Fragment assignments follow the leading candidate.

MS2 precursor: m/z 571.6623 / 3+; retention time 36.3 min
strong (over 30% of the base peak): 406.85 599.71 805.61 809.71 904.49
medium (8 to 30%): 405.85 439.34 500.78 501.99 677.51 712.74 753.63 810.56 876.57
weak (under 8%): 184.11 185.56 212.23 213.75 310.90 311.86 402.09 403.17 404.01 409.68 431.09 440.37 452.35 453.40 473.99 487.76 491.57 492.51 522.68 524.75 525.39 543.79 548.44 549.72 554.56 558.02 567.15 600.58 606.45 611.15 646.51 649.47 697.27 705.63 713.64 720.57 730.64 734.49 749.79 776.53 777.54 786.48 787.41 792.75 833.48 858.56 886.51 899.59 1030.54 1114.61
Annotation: 904.49 (b11), 809.71 (y7), 805.61 (b10), 599.71 (y5), 712.74 (y6), 500.78 (y4), 810.56 (y7 13C), 677.51 (b8), 1114.61 (b13), 600.58 (y5 13C), 491.57 (b6), 558.02 (b13(2+))
Ranking:
1. AGAGPHGEAGVPLVVLLR: fairly confident
Molecular formula: C77H129N23O21; Error: -4.8 ppm; Explained intensity: 59%; Bond coverage: 7 of 17; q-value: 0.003

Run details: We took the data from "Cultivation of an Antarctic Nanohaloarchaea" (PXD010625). The sample: run type: fraction series; organism: Candidatus Nanohaloarchaeum antarcticus with Halorubrum lacusprofundi (enrichment co-culture); material: cells (whole cell protein extract); extract: SDS-PAGE gel slice, in-gel trypsin digest; fraction: gel slice below 52 kDa. The peptides come from proteins digested with trypsin. Source instrument: Orbitrap Fusion Lumos. Fragment m/z values are accurate only to about 0.5.